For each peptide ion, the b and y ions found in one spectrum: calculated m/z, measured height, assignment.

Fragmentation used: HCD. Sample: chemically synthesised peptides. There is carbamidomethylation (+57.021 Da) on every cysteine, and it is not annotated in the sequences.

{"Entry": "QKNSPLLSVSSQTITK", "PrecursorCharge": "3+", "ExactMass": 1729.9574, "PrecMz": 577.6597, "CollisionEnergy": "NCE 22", "moz": [147.113, 248.160, 334.690, 361.245, 382.711, 391.232, 432.245, 434.748, 458.236, 462.292, 484.282, 527.798, 532.303, 571.314, 590.351, 635.344, 668.373, 677.383, 685.867, 742.409, 764.415, 781.457, 792.933, 863.483, 868.489, 950.515, 967.557, 1063.599], "intensity": [0.036, 0.071, 0.083, 0.024, 0.119, 0.238, 0.071, 0.167, 0.012, 0.048, 0.179, 0.107, 0.071, 0.036, 0.071, 0.024, 0.095, 0.262, 0.024, 0.036, 1.000, 0.095, 0.048, 0.167, 0.048, 0.345, 0.012, 0.048], "assignment": ["y(1)", "y(2)", "b(6) 2+", "y(3)", "y(7) 2+", "b(7) 2+", "y(8) 2+", "b(8) 2+", "b(4)", "y(4)", "b(9) 2+", "b(10) 2+", "y(10) 2+", "b(11) 2+", "y(5)", "b(12) 2+", "b(6)", "y(6)", "b(13) 2+", "b(14) 2+", "y(7)", "b(7)", "b(15) 2+", "y(8)", "b(8)", "y(9)", "b(9)", "y(10)"]}

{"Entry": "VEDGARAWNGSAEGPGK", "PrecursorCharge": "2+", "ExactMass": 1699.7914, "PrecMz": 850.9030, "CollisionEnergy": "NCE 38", "moz": [147.113, 204.134, 229.118, 301.187, 344.145, 358.208, 487.251, 528.747, 558.288, 628.305, 645.320, 679.334, 699.342, 702.342, 736.847, 801.369, 816.385, 885.421, 999.464, 1002.464, 1056.486, 1073.501, 1143.518, 1214.555, 1343.597, 1357.661, 1400.619], "intensity": [0.270, 0.400, 0.100, 0.850, 0.020, 1.000, 0.160, 0.030, 0.090, 0.140, 0.040, 0.220, 0.050, 0.080, 0.060, 0.040, 0.060, 0.090, 0.100, 0.030, 0.070, 0.050, 0.110, 0.120, 0.300, 0.010, 0.240], "assignment": ["y(1)", "y(2)", "b(2)", "y(3)", "b(3)", "y(4)", "y(5)", "b(10) 2+", "y(6)", "b(6)", "y(7)", "y(14) 2+", "b(7)", "y(8)", "y(15) 2+", "y(16) 2+", "y(9)", "b(8)", "b(9)", "y(10)", "b(10)", "y(11)", "b(11)", "b(12)", "b(13)", "y(14)", "b(14)"]}

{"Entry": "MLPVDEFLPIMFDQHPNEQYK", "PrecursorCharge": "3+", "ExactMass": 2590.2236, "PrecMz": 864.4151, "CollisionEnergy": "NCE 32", "moz": [147.113, 245.132, 310.176, 342.185, 438.235, 458.220, 567.277, 653.297, 681.320, 718.817, 775.359, 778.373, 823.885, 832.391, 880.427, 915.432, 953.961, 955.963, 1018.483, 1042.528, 1043.490, 1075.996, 1077.505, 1158.517, 1174.057, 1305.586, 1436.626, 1549.710, 1646.763, 1759.847], "intensity": [0.160, 0.270, 0.190, 0.190, 0.090, 0.080, 0.060, 0.050, 0.070, 0.140, 0.030, 1.000, 0.930, 0.030, 0.230, 0.200, 0.060, 0.030, 0.030, 0.030, 0.160, 0.140, 0.120, 0.150, 0.020, 0.230, 0.160, 0.040, 0.340, 0.030], "assignment": ["y(1)", "b(2)", "y(2)", "b(3)", "y(3)", "y(7) 2+", "y(4)", "y(10) 2+", "y(5)", "y(11) 2+", "y(12) 2+", "y(6)", "y(13) 2+", "b(7)", "y(14) 2+", "y(7)", "y(15) 2+", "b(16) 2+", "y(16) 2+", "b(9)", "y(8)", "y(17) 2+", "b(18) 2+", "y(9)", "y(19) 2+", "y(10)", "y(11)", "y(12)", "y(13)", "y(14)"]}

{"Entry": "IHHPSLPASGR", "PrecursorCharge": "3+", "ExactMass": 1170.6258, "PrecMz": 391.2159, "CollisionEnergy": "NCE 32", "moz": [175.119, 232.140, 244.135, 251.150, 286.651, 319.172, 343.193, 388.209, 390.210, 487.262, 572.294, 600.346, 685.378, 687.378, 784.431], "intensity": [0.100, 0.030, 0.390, 0.180, 0.130, 0.270, 0.020, 0.550, 0.550, 1.000, 0.100, 0.040, 0.040, 0.030, 0.080], "assignment": ["y(1)", "y(2)", "y(5) 2+", "b(2)", "b(5) 2+", "y(3)", "b(6) 2+", "b(3)", "y(4)", "y(5)", "b(5)", "y(6)", "b(6)", "y(7)", "y(8)"]}